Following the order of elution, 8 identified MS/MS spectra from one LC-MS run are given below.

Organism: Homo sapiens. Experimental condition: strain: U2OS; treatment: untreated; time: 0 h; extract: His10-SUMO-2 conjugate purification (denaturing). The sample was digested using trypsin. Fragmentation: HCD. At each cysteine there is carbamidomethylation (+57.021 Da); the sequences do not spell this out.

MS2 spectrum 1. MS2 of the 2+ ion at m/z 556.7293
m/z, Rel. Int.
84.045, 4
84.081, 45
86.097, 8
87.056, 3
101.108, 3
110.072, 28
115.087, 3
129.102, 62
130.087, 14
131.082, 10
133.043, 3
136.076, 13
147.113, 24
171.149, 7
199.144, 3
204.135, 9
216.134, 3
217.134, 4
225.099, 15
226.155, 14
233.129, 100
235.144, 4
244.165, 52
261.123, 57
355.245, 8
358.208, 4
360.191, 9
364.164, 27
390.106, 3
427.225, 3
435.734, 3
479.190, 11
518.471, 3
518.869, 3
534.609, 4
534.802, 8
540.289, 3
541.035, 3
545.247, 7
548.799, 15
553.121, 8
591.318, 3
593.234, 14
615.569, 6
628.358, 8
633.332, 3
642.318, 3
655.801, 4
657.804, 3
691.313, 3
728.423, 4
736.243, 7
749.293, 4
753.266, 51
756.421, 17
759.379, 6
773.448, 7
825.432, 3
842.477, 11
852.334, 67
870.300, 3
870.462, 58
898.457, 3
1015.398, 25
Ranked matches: {"PYVCNDCGK": "good, 85%"}
PTMs: only the fixed ones; Formula: C45H69N13O16S2; Precursor mass error: +1.2 ppm; Observed mass: 1111.444 Da; Residues the ladder does not order: none
Fragment annotation: 84.081 = immonium K-NH3 | 87.056 = immonium N | 101.108 = immonium K | 129.102 = y1-H2O+ | 130.087 = y1-NH3+ | 133.043 = immonium C(cam) | 136.076 = immonium Y | 147.113 = y1+ | 204.135 = y2+ | 233.129 = a2+ | 261.123 = b2+ | 360.191 = b3+ | 364.164 = y3+ | 390.106 = int(CND) | 479.190 = y4+ | 593.234 = y5+ | 736.243 = y6-NH3+ | 749.293 = b6+ | 753.266 = y6+ | 852.334 = y7+ | 1015.398 = y8+

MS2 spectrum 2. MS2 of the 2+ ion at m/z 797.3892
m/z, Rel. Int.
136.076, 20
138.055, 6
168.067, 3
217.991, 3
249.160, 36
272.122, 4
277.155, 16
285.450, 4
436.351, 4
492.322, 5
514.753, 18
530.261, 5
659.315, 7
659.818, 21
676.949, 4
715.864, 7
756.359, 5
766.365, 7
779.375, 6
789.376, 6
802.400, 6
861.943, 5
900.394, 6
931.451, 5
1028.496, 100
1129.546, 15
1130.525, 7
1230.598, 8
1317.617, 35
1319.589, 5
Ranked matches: {"YLSTTPETTHCRK": "firm, 99%"}
PTMs: only the fixed ones; Formula: C67H108N20O23S; Precursor mass error: +1.4 ppm; Taxon: Homo sapiens; Observed mass: 1592.764 Da; Residues the ladder does not order: T8-K13
Fragment annotation: 136.076 = immonium Y | 249.160 = a2+ | 277.155 = b2+ | 514.753 = y8++ | 659.315 = y11++ | 715.864 = y12++ | 802.400 = y6+ | 931.451 = y7+ | 1028.496 = y8+ | 1129.546 = y9+ | 1230.598 = y10+ | 1317.617 = y11+

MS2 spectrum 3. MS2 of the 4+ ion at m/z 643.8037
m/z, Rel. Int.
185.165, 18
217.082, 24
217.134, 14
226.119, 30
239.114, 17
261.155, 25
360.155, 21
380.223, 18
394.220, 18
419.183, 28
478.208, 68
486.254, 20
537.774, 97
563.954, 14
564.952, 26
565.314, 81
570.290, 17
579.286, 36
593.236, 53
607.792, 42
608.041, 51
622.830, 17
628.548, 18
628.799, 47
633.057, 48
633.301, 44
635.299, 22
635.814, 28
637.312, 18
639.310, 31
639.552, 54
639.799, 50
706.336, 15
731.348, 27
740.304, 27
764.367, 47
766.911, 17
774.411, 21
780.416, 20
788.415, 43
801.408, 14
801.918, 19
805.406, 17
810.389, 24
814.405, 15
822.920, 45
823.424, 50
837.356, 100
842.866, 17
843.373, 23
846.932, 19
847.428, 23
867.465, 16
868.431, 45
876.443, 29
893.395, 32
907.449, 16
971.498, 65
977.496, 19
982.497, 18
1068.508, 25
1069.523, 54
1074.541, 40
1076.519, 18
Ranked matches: {"(carb)-THVRIHTGDRPYVCPFDGCNK": "firm, 99%"}
PTMs: carbamylation on the N-terminus; Formula: C109H166N36O33S2; Precursor mass error: -0.1 ppm; Taxon: Homo sapiens; Observed mass: 2571.186 Da; Residues the ladder does not order: R4-H6, G8-V13, N20-K21
Fragment annotation: 261.155 = y2+ | 360.155 = int(PFD) | 394.220 = b6++ | 419.183 = y7++ | 478.208 = y4+ | 579.286 = b14+++ | 593.236 = y5+ | 607.792 = y20++++ | 608.041 = y20++++ 13C | 639.310 = prec-H2O++++ | 639.552 = prec-NH3++++ | 639.799 = prec-NH3++++ 13C | 731.348 = y18+++ | 740.304 = y6+ | 764.367 = y19+++ | 788.415 = b13++ | 837.356 = y7+ | 842.866 = y14++ | 843.373 = y14++ 13C | 868.431 = b14++ | 893.395 = y15++ | 1076.519 = b18++

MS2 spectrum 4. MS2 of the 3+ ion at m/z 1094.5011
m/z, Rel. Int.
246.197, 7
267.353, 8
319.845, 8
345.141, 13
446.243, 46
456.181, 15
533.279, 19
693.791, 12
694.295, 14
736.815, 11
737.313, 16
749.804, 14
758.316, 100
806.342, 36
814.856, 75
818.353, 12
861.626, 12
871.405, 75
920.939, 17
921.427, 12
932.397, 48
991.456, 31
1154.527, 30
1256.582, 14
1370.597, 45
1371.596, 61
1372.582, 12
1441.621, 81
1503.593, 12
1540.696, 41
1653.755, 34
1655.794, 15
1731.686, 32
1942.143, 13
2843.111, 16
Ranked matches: {"(carb)-SSTHPQHNPNENEILVADTYDQSQSPMAK": "good, 90%"}
PTMs: carbamylation on the N-terminus; Formula: C136H209N41O52S; Precursor mass error: +3.8 ppm; Taxon: Homo sapiens; Observed mass: 3280.481 Da; Residues the ladder does not order: S1-H4, P5-H7, P9-N12, D18-T19, D21-Q24, P26-K29
Fragment annotation: 446.243 = y4+ | 456.181 = b4+ | 533.279 = y5+ | 693.791 = b12++ | 694.295 = b12++ 13C | 749.804 = b13-NH3++ | 758.316 = b13++ | 806.342 = b14-NH3++ | 814.856 = b14++ | 818.353 = b7+ | 871.405 = b15++ | 920.939 = b16++ | 932.397 = b8+ | 991.456 = y9+ | 1154.527 = y10+ | 1370.597 = y12+ | 1371.596 = y12+ 13C | 1441.621 = y13+ | 1540.696 = y14+ | 1653.755 = y15+

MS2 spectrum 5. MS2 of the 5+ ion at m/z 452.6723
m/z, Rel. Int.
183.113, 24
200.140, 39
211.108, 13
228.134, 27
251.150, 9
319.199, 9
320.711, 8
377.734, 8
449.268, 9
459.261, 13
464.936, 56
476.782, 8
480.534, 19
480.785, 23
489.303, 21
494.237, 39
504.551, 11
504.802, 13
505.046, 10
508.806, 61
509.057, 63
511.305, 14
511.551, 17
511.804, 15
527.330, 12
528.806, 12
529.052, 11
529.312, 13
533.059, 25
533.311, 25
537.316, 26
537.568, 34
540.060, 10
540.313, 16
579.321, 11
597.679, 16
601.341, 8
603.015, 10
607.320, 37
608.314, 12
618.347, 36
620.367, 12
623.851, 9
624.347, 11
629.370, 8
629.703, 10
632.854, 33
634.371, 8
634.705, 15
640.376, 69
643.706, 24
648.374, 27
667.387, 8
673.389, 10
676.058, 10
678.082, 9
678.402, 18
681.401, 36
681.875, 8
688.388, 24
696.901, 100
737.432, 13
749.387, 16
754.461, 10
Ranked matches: {"LNIIRKEPGQRLLFRFMK": "good, 90%"}
PTMs: none; Formula: C104H175N31O23S; Precursor mass error: +2.4 ppm; Taxon: Homo sapiens; Observed mass: 2258.325 Da; Residues the ladder does not order: L1-N2, I4-E7, G9-K18
Fragment annotation: 200.140 = a2+ | 211.108 = b2-NH3+ | 228.134 = b2+ | 449.268 = prec-NH3^5 | 464.936 = y11+++ | 527.330 = int(IRKE) | 640.376 = y15+++ | 648.374 = y10++ | 688.388 = y11-NH3++ | 696.901 = y11++

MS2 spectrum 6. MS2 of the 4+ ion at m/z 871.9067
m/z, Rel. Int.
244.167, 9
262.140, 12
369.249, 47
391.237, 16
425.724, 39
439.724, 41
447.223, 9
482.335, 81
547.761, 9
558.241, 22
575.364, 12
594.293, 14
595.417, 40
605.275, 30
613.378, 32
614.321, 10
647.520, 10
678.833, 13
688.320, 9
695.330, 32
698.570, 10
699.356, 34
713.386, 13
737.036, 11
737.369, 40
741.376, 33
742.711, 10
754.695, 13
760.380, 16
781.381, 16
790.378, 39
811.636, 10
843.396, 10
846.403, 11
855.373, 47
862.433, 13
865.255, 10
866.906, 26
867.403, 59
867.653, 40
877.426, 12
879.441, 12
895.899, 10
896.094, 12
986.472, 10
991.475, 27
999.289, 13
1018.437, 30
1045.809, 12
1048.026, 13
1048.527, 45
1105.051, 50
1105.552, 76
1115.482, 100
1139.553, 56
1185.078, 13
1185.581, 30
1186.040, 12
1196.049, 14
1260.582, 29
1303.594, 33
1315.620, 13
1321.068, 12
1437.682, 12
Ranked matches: {"SHFRNVHSEDFENRILLNCPYCTFNADK as its M+1 isotope": "good, 90%"}
PTMs: only the fixed ones; Formula: C151H223N45O47S2; Taxon: Homo sapiens; Observed mass: 3483.598 Da (M+1 peak); Residues the ladder does not order: S1-V6, S8-E9, F11-L16, N25-A26, D27-K28
Fragment annotation: 262.140 = y2+ | 439.724 = b7++ | 447.223 = y4+ | 547.761 = b9++ | 558.241 = y9++ | 594.293 = y5+ | 605.275 = b10++ | 695.330 = y6+ | 713.386 = a6+ | 737.036 = b18+++ | 737.369 = b18+++ 13C | 741.376 = b6+ | 790.378 = b19+++ | 855.373 = y7+ | 867.403 = prec-NH3++++ | 867.653 = prec-NH3++++ 13C | 991.475 = b16++ | 1018.437 = y8+ | 1048.026 = b17++ | 1048.527 = b17++ 13C | 1105.051 = b18++ | 1105.552 = b18++ 13C | 1115.482 = y9+ | 1185.078 = b19++ | 1185.581 = b19++ 13C | 1303.594 = y21++

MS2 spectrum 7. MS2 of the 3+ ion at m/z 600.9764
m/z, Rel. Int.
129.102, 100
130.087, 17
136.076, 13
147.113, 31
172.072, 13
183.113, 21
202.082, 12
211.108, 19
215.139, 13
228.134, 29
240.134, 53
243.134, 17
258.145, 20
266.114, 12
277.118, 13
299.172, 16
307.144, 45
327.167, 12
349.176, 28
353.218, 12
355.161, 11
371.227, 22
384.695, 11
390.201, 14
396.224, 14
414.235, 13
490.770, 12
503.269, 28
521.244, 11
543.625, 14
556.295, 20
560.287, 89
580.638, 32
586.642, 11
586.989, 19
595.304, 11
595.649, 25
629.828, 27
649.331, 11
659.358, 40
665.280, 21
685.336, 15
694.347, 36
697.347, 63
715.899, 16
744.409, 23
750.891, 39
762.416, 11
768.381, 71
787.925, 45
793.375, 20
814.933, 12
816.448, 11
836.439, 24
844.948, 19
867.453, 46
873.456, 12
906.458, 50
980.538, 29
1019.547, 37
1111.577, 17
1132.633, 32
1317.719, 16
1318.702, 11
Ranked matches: {"(carb)-EKLEFMLVAHGPVCK": "good, 95%"}
PTMs: carbamylation on the N-terminus; Formula: C80H129N21O22S2; Precursor mass error: +0.6 ppm; Taxon: Homo sapiens; Observed mass: 1799.907 Da; Residues the ladder does not order: P12-V13
Fragment annotation: 129.102 = y1-H2O+ | 130.087 = y1-NH3+ | 147.113 = y1+ | 215.139 = int(LE-CO) | 243.134 = int(LE) | 277.118 = int(EF) | 307.144 = y2+ | 349.176 = y6++ | 353.218 = int(KLE-H2O) | 371.227 = int(KLE) | 384.695 = y7++ | 390.201 = int(LEF) | 396.224 = b3-H2O+ | 414.235 = b3+ | 490.770 = y9++ | 503.269 = y4+ | 521.244 = int(LEFM) | 543.625 = y14+++ | 556.295 = y10++ | 560.287 = y5+ | 595.304 = prec-NH3+++ | 629.828 = y11++ | 685.336 = y12-H2O++ | 694.347 = y12++ | 697.347 = y6+ | 750.891 = y13++ | 768.381 = y7+ | 814.933 = y14++ | 867.453 = y8+ | 980.538 = y9+ | 1111.577 = y10+
Probable co-eluting peptide: LNSGLGQLILKEEMEK/3 at m/z 601.33, with 228.134 = b2+ | 665.280 = y5+ | 793.375 = y6+ | 906.458 = y7+ | 1019.547 = y8+ | 1132.633 = y9+

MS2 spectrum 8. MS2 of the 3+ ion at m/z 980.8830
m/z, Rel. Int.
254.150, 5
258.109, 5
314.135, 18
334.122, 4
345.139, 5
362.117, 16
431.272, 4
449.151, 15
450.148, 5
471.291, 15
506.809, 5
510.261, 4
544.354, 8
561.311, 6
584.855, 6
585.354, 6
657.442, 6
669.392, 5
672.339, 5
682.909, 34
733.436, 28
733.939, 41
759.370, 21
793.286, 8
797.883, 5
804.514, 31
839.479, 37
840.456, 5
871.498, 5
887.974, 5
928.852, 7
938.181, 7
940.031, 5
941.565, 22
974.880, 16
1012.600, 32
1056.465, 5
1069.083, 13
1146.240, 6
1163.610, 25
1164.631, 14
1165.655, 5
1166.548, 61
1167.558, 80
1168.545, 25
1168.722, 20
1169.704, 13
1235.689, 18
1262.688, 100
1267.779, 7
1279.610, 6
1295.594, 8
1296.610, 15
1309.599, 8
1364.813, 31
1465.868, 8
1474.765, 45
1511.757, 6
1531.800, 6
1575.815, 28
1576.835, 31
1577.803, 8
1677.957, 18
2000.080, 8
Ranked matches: {"GVQYLIERGFVPDTPVGVAHFLLQRK as its M+1 isotope": "good, 90%"}
PTMs: none; Formula: C137H215N37O35; Taxon: Homo sapiens; Observed mass: 2939.627 Da (M+1 peak); Residues the ladder does not order: G1-L5, I6-F10, P12-D13, G17-V18, Q24-K26
Fragment annotation: 254.150 = int(PVG) | 314.135 = int(PDT) | 431.272 = y3+ | 471.291 = y7++ | 506.809 = y8++ | 544.354 = y4+ | 561.311 = b5+ | 584.855 = y10++ | 585.354 = y10++ 13C | 657.442 = y5+ | 682.909 = y12++ | 733.436 = y13++ | 733.939 = y13++ 13C | 804.514 = y6+ | 839.479 = y15++ | 941.565 = y7+ | 974.880 = prec-NH3+++ | 1012.600 = y8+ | 1163.610 = b10+ | 1262.688 = b11+ | 1267.779 = y11+ | 1364.813 = y12+ | 1465.868 = y13+ | 1474.765 = b13+ | 1575.815 = b14+ | 1677.957 = y15+